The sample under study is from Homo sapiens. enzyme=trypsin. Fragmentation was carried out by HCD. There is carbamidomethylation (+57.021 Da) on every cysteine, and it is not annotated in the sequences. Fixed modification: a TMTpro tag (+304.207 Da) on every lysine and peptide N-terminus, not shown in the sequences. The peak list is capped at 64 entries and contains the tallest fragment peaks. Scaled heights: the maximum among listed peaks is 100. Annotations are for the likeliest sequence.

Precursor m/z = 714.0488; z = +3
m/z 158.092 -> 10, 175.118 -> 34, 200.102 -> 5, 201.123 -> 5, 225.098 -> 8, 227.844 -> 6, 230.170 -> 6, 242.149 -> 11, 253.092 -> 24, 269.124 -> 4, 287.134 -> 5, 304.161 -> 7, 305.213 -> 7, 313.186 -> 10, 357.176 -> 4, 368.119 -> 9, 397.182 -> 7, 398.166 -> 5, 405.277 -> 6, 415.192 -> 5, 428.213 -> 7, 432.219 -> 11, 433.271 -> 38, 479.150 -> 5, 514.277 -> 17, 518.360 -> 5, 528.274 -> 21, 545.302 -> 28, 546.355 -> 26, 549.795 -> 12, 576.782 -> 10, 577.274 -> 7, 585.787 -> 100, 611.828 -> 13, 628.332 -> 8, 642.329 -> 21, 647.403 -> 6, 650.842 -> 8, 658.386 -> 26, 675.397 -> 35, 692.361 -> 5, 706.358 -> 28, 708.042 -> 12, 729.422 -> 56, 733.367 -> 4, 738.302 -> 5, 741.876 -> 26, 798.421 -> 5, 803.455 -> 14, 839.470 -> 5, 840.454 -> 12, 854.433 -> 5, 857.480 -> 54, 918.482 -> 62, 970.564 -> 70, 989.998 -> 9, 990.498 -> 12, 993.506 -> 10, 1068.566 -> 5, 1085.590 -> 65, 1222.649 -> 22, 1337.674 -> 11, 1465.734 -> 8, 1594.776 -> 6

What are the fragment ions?
175.118  y1 +R
304.161  y2 +E
432.219  y3 +Q
545.302  y4 +L
658.386  y5 +I
729.422  y6 +A
857.480  y7 +Q
970.564  y8 +L
1085.590  y9 +D
1222.649  y10 +H
611.828  y10++
1337.674  y11 +D
1465.734  y12 +Q
733.367  y12++
1594.776  y13 +E
854.433  y14++ +L
433.271  b1 +Q
546.355  b2 +L
675.397  b3 +E
803.455  b4 +Q
918.482  b5 +D
528.274  b6++ +H
585.787  b7++ +D
642.329  b8++ +L
706.358  b9++ +Q
741.876  b10++ +A
798.421  b11++ +I
158.092  y1-NH3
287.134  y2-NH3
415.192  y3-NH3
839.470  y7-H2O
840.454  y7-NH3
1068.566  y9-NH3
576.782  b7-H2O++
577.274  b7-NH3++
405.277  a1
518.360  a2
647.403  a3
708.042  prec-H2O+++
200.102  internal QA
225.098  internal DH-CO
242.149  internal LQ
253.092  internal DH
313.186  internal LQA
357.176  internal DLQ
368.119  internal DHD
428.213  internal DLQA
305.213  tag ion

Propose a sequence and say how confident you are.
1. QLEQDHDLQAILQER: 0.99

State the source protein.
ATP-dependent RNA helicase A (DHX9, Q08211), residues 371 to 385.

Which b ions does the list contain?
b1, b2, b3, b4, b5, b6, b7, b8, b9, b10 and b11.

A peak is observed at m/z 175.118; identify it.
The peak at m/z 175.118 is the ion y1, which here means the last residue (R), charge 1+.